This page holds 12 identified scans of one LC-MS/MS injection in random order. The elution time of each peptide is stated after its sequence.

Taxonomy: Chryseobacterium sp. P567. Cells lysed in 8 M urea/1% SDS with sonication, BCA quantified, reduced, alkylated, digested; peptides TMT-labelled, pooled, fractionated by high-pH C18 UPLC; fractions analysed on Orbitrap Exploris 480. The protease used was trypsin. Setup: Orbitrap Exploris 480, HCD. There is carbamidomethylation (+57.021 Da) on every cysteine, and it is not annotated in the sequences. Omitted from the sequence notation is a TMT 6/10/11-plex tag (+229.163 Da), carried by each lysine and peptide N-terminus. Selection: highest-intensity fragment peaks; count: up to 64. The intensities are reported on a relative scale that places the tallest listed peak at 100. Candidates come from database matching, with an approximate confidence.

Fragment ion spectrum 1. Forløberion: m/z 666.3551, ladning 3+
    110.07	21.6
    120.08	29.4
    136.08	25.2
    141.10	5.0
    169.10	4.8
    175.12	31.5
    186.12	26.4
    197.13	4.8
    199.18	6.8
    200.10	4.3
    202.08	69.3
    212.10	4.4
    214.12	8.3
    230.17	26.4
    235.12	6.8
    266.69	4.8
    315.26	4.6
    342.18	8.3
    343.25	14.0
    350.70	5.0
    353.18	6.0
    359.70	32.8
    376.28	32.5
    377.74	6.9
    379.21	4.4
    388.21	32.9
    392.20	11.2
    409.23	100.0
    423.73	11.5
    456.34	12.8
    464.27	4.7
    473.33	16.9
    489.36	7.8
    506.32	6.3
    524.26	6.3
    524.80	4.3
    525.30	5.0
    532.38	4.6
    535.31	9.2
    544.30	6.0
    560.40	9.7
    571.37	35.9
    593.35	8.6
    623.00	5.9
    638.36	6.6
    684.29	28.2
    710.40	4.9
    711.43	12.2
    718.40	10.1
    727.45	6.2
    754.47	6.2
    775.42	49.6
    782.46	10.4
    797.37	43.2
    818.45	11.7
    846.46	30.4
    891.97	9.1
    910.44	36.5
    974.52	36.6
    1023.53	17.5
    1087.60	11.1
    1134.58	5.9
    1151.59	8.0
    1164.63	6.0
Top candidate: LIDM[+15.9949]GAQIILCDPHR
Estimated confidence: near certain, 99%
Marked peaks:
175.12: y1
409.23: y3
524.26: y4
684.29: y5
797.37: y6
1023.53: y8
1151.59: y9
343.25: b1
456.34: b2
571.37: b3
718.40: b4
775.42: b5
846.46: b6
974.52: b7
1087.60: b8
392.20: y3-NH3
1134.58: y9-NH3
711.43: b5-CH4SO
782.46: b6-CH4SO
315.26: a1
200.10: AQ internal
235.12: PH internal
110.07: Imm-H
230.17: intact tag
tR = 35.3 min

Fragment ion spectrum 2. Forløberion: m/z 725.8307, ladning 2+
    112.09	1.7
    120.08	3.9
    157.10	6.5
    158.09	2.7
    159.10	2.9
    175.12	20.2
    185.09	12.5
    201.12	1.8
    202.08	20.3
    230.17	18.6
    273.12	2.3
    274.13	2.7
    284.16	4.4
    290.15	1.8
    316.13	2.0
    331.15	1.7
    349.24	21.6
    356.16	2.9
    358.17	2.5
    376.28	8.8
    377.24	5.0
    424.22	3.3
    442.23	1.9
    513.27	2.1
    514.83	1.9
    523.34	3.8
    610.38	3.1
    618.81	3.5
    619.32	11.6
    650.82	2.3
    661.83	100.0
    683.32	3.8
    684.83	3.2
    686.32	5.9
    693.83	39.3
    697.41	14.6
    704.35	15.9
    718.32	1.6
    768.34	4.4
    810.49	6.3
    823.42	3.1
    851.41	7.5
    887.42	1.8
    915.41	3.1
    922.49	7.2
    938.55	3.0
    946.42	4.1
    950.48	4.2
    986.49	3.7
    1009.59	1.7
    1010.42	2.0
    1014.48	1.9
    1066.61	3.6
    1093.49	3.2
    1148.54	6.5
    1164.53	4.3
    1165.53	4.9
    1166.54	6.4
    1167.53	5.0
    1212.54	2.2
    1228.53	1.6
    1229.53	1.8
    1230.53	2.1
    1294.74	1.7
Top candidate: FM[+15.9949]EDFVM[+15.9949]DR
Estimated confidence: near certain, 99%
Marked peaks:
175.12: y1
290.15: y2
683.32: y5
377.24: b1
768.34: b4
915.41: b5
1014.48: b6
158.09: y1-NH3
273.12: y2-NH3
619.32: y5-CH4SO
1010.42: y8-CH4SO
704.35: b4-CH4SO
851.41: b5-CH4SO
950.48: b6-CH4SO
1212.54: b8-CH4SO
349.24: a1
887.42: a5
986.49: a6
693.83: precursor-CH4SO++
112.09: Imm-R-NH3
120.08: Imm-F
230.17: intact tag
tR = 28.8 min

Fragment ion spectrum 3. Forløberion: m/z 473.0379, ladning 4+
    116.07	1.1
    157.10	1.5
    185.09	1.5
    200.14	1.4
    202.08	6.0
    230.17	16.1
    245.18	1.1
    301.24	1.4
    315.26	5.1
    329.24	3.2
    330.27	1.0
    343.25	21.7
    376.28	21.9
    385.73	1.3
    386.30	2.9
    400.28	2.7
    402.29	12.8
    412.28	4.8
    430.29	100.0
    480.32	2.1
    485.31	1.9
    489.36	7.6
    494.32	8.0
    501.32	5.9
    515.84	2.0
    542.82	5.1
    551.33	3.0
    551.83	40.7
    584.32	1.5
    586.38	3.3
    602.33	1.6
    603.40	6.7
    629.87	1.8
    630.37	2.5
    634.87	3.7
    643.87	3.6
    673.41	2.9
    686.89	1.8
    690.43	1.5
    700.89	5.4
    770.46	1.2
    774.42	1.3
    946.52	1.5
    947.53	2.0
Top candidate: VTAEKDPSNLK
Estimated confidence: near certain, 99%
Marked peaks:
376.28: y1
489.36: y2
245.18: y2++
603.40: y3
690.43: y4
329.24: b1
430.29: b2
501.32: b3
630.37: b4
494.32: b5++
551.83: b6++
643.87: b8++
700.89: b9++
586.38: y3-NH3
673.41: y4-NH3
770.46: y5-NH3
385.73: y5-NH3++
412.28: b2-H2O
485.31: b5-H2O++
542.82: b6-H2O++
634.87: b8-H2O++
301.24: a1
402.29: a2
157.10: PS-CO internal
185.09: PS internal
584.32: EKD-H2O internal
602.33: EKD internal
230.17: intact tag
tR = 23.2 min

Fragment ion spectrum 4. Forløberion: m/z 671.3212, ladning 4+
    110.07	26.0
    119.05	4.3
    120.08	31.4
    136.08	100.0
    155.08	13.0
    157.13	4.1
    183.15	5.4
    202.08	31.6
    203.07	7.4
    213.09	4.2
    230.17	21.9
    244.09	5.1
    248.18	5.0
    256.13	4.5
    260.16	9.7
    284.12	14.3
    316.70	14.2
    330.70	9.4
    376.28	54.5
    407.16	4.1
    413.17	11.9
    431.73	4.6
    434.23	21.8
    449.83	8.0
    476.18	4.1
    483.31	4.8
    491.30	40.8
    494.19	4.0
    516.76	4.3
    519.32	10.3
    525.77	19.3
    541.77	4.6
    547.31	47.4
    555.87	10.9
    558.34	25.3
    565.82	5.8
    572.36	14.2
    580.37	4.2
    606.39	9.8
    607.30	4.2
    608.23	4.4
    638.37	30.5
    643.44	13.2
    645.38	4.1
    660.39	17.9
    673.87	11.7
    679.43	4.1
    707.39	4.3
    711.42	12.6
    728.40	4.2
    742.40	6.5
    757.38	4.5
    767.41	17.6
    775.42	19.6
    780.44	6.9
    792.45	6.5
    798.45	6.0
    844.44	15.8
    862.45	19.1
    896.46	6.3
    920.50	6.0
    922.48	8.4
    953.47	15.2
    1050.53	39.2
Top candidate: GM[+15.9949]IIDSYGADSNYPGEEFDK
Estimated confidence: near certain, 99%
Marked peaks:
376.28: y1
491.30: y2
638.37: y3
767.41: y4
896.46: y5
953.47: y6
1050.53: y7
525.77: y7++
607.30: y8++
434.23: b2
547.31: b3
660.39: b4
775.42: b5
862.45: b6
516.76: y7-H2O++
483.31: b3-CH4SO
711.42: b5-CH4SO
798.45: b6-CH4SO
844.44: b6-H2O
519.32: a3
155.08: PG internal
203.07: DS internal
244.09: GAD internal
284.12: PGE internal
407.16: YGAD internal
413.17: PGEE internal
120.08: Imm-F
136.08: Imm-Y
230.17: intact tag
tR = 33.4 min

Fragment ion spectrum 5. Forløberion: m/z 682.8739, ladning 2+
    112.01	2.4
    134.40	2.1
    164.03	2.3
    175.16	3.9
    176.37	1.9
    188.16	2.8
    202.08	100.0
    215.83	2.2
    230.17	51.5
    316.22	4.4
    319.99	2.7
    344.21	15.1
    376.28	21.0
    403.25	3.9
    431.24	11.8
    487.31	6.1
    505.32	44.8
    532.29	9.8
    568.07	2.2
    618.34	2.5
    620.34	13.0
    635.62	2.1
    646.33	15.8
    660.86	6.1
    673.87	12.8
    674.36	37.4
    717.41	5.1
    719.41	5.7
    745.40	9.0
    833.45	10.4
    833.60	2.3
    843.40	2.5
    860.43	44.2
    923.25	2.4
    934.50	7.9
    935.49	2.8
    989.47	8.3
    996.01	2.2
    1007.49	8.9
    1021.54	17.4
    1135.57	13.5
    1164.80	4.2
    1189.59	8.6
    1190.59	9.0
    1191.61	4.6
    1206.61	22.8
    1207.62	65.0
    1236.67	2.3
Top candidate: NSTNVDEK
Estimated confidence: near certain, 99%
Marked peaks:
376.28: y1
505.32: y2
620.34: y3
719.41: y4
833.45: y5
934.50: y6
1021.54: y7
344.21: b1
431.24: b2
532.29: b3
646.33: b4
745.40: b5
860.43: b6
989.47: b7
487.31: y2-H2O
843.40: b6-NH3
316.22: a1
403.25: a2
618.34: a4
717.41: a5
673.87: precursor-H2O++
674.36: precursor-NH3++
230.17: intact tag
tR = 14.0 min

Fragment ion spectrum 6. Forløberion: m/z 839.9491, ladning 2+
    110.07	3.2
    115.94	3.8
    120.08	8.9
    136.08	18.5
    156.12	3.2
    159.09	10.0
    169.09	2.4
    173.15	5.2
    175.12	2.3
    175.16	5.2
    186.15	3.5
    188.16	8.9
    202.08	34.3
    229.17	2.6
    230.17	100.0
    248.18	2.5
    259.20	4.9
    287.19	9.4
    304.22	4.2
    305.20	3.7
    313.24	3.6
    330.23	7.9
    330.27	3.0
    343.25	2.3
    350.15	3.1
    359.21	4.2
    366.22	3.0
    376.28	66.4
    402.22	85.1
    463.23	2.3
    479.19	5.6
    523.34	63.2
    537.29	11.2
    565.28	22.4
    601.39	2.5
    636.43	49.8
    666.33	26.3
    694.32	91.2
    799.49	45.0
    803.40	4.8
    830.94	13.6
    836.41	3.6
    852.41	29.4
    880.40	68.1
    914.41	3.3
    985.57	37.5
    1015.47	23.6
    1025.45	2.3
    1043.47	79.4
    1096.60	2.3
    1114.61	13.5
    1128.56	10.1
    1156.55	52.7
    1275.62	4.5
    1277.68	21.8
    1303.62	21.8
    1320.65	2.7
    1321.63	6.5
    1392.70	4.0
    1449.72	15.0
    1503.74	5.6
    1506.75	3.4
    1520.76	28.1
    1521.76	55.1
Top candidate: GDYEWYLFK
Estimated confidence: near certain, 99%
Marked peaks:
376.28: y1
523.34: y2
636.43: y3
799.49: y4
985.57: y5
1114.61: y6
1277.68: y7
1392.70: y8
287.19: b1
402.22: b2
565.28: b3
694.32: b4
880.40: b5
1043.47: b6
1156.55: b7
1303.62: b8
1096.60: y6-H2O
1025.45: b6-H2O
259.20: a1
537.29: a3
666.33: a4
852.41: a5
1015.47: a6
1128.56: a7
1275.62: a8
830.94: precursor-H2O++
350.15: WY internal
463.23: WYL internal
479.19: YEW internal
120.08: Imm-F
136.08: Imm-Y
159.09: Imm-W
230.17: intact tag
tR = 41.5 min

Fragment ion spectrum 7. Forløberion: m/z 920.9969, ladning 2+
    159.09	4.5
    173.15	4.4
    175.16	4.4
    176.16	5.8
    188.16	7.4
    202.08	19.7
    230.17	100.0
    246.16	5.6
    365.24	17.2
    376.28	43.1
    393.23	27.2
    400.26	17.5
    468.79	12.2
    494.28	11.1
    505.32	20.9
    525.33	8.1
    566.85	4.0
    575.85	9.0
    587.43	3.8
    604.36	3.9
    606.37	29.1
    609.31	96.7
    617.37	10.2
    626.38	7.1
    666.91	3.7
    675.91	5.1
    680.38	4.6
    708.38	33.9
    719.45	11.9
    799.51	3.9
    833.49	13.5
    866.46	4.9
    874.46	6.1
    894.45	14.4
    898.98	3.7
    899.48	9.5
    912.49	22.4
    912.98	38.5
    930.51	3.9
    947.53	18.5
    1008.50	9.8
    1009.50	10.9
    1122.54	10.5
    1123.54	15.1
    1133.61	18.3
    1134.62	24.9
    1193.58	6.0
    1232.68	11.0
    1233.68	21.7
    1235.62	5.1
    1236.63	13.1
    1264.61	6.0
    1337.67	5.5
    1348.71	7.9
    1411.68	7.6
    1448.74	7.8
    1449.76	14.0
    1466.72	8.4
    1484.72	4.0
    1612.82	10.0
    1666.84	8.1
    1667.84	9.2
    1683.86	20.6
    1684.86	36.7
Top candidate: YTDVWNNLTEK
Estimated confidence: near certain, 99%
Marked peaks:
376.28: y1
505.32: y2
606.37: y3
719.45: y4
833.49: y5
947.53: y6
1133.61: y7
1232.68: y8
393.23: b1
494.28: b2
609.31: b3
708.38: b4
894.45: b5
1008.50: b6
1122.54: b7
1235.62: b8
930.51: y6-NH3
365.24: a1
680.38: a4
866.46: a5
912.49: precursor-NH3++
159.09: Imm-W
230.17: intact tag
912.98: precursor-NH3++ 13C
1009.50: b6 13C
1134.62: y7 13C
tR = 36.3 min

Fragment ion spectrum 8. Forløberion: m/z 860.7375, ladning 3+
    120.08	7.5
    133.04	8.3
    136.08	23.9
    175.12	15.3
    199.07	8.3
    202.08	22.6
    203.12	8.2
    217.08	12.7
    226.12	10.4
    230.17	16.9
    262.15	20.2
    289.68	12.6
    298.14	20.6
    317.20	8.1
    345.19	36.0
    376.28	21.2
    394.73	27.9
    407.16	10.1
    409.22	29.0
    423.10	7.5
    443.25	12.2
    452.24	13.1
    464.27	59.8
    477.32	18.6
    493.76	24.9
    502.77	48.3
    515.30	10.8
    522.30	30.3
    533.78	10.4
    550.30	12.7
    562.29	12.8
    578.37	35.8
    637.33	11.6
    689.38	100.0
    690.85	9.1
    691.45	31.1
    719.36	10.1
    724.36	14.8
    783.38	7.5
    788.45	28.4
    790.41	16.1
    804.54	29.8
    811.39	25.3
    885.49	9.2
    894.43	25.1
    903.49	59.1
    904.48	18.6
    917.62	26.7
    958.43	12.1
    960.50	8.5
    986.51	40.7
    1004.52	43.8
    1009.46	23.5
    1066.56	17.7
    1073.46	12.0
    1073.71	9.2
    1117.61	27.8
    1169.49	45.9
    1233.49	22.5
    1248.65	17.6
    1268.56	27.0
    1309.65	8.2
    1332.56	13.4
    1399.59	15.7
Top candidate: SFPEVNTLMVCDM[+15.9949]SSDIFSR
Estimated confidence: near certain, 99%
Marked peaks:
175.12: y1
262.15: y2
409.22: y3
522.30: y4
637.33: y5
724.36: y6
811.39: y7
958.43: y8
1073.46: y9
1233.49: y10
1332.56: y11
317.20: b1
464.27: b2
1004.52: b7
1117.61: b8
1248.65: b9
894.43: y8-CH4SO
1009.46: y9-CH4SO
1169.49: y10-CH4SO
1268.56: y11-CH4SO
1399.59: y12-CH4SO
986.51: b7-H2O
423.10: CDM[+15.9949] internal
120.08: Imm-F
133.04: Imm-C(cam)
230.17: intact tag
tR = 41.0 min

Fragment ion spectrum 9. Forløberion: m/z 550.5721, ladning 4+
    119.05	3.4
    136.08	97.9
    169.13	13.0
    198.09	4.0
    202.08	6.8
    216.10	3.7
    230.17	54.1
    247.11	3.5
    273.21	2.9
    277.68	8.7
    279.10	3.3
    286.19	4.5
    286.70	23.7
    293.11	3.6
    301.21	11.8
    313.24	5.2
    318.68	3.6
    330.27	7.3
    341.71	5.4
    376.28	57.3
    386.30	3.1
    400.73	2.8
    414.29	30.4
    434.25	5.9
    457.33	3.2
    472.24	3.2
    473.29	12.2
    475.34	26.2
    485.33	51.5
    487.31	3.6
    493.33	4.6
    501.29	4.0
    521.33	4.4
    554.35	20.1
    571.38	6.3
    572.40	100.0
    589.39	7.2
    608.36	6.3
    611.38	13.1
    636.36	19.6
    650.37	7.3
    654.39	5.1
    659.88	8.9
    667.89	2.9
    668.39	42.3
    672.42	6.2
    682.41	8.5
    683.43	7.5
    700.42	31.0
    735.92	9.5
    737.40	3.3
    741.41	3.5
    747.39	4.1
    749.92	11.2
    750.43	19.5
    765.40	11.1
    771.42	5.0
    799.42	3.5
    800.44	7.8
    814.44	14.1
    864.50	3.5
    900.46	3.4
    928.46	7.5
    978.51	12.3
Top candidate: ALASQYDKYEPVK
Estimated confidence: near certain, 99%
Marked peaks:
376.28: y1
475.34: y2
572.40: y3
286.70: y3++
864.50: y5
611.38: y6++
750.43: y8++
301.21: b1
414.29: b2
485.33: b3
700.42: b5
978.51: b7
668.39: b8++
749.92: b9++
814.44: b10++
683.43: y4-H2O
554.35: b4-H2O
682.41: b5-H2O
659.88: b8-NH3++
273.21: a1
386.30: a2
457.33: a3
672.42: a5
198.09: SQ-H2O internal
216.10: SQ internal
279.10: YD internal
293.11: YE internal
473.29: DK internal
493.33: KY-CO internal
521.33: KY internal
636.36: YDK internal
650.37: KYE internal
765.40: DKYE internal
799.42: YDKY internal
136.08: Imm-Y
230.17: intact tag
tR = 29.4 min

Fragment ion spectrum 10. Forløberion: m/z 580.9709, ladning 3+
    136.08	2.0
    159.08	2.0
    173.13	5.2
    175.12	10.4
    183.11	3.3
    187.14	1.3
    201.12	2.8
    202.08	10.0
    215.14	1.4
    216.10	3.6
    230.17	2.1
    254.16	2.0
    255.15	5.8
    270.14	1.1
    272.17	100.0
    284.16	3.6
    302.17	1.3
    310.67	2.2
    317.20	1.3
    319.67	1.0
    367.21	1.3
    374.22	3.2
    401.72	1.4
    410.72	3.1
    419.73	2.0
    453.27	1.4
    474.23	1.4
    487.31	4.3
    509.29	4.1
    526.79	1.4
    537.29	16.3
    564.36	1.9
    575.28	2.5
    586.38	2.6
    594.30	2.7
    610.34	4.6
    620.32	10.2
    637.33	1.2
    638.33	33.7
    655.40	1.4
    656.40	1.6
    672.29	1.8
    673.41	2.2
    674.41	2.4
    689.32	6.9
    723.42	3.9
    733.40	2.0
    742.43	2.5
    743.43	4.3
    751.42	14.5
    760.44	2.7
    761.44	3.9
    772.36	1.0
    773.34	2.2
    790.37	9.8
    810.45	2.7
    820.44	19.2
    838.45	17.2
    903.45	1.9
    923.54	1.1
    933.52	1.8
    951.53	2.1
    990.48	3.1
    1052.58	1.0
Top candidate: SGYTLSLTNTSDPR
Estimated confidence: near certain, 99%
Marked peaks:
175.12: y1
272.17: y2
474.23: y4
575.28: y5
689.32: y6
790.37: y7
903.45: y8
990.48: y9
317.20: b1
374.22: b2
537.29: b3
638.33: b4
751.42: b5
838.45: b6
951.53: b7
1052.58: b8
254.16: y2-H2O
255.15: y2-NH3
672.29: y6-NH3
772.36: y7-H2O
773.34: y7-NH3
594.30: y11-NH3++
620.32: b4-H2O
733.40: b5-H2O
820.44: b6-H2O
933.52: b7-H2O
509.29: a3
610.34: a4
723.42: a5
810.45: a6
923.54: a7
173.13: LS-CO internal
183.11: LS-H2O internal
187.14: TL-CO internal
201.12: LS internal
215.14: TL internal
216.10: TN internal
284.16: TLS-H2O internal
302.17: TLS internal
136.08: Imm-Y
230.17: intact tag
tR = 27.2 min

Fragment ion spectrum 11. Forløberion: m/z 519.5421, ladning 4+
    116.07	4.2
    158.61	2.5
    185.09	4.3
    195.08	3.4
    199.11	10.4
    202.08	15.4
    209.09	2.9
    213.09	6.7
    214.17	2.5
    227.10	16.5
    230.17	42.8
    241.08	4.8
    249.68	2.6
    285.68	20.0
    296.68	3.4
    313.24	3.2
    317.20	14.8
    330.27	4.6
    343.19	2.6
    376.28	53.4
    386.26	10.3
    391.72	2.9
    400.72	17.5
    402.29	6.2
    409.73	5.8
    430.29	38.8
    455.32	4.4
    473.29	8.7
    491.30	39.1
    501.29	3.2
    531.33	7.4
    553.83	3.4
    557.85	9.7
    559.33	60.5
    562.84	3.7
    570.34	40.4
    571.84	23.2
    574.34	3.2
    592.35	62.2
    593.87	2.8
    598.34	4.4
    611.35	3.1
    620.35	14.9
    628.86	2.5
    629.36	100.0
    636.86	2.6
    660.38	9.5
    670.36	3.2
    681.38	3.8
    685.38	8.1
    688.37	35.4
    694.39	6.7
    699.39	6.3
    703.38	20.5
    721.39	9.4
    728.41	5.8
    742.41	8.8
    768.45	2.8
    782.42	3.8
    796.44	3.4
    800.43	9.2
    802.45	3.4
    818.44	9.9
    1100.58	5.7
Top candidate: SLEEPKDPETDK
Estimated confidence: near certain, 99%
Marked peaks:
376.28: y1
491.30: y2
592.35: y3
296.68: y3++
721.39: y4
818.44: y5
409.73: y5++
694.39: y8++
317.20: b1
430.29: b2
559.33: b3
688.37: b4
571.84: b6++
629.36: b7++
742.41: b9++
473.29: y2-H2O
574.34: y3-H2O
703.38: y4-H2O
800.43: y5-H2O
400.72: y5-H2O++
636.86: y7-H2O++
670.36: b4-H2O
562.84: b6-H2O++
620.35: b7-H2O++
402.29: a2
531.33: a3
660.38: a4
185.09: DP-CO internal
199.11: EP-CO internal
209.09: EP-H2O internal
213.09: DP internal
227.10: EP internal
455.32: PK internal
570.34: PKD internal
699.39: EPKD internal
796.44: PKDPE internal
230.17: intact tag
tR = 22.0 min

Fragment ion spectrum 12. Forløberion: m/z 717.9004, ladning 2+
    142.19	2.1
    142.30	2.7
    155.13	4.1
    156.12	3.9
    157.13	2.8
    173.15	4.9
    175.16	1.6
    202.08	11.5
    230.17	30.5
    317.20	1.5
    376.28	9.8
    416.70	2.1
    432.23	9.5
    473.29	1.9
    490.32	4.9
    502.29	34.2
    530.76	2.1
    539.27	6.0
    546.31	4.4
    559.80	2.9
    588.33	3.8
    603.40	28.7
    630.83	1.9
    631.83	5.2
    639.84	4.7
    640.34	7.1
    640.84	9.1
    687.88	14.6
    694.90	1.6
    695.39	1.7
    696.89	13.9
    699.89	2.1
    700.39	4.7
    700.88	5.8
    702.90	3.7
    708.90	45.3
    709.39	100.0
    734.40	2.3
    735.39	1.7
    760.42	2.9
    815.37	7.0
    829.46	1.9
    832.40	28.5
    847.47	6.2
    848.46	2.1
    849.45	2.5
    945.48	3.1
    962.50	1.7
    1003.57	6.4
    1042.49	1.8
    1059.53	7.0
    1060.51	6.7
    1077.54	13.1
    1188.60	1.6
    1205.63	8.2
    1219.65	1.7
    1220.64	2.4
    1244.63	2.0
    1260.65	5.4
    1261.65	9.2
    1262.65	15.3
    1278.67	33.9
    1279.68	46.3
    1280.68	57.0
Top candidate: SDREDLNK
Estimated confidence: very likely, 95%
Marked peaks:
376.28: y1
490.32: y2
603.40: y3
847.47: y5
1003.57: y6
502.29: y6++
559.80: y7++
317.20: b1
432.23: b2
588.33: b3
832.40: b5
416.70: b5++
945.48: b6
1059.53: b7
473.29: y2-NH3
829.46: y5-H2O
815.37: b5-NH3
1042.49: b7-NH3
708.90: precursor-H2O++
709.39: precursor-NH3++
230.17: intact tag
tR = 13.6 min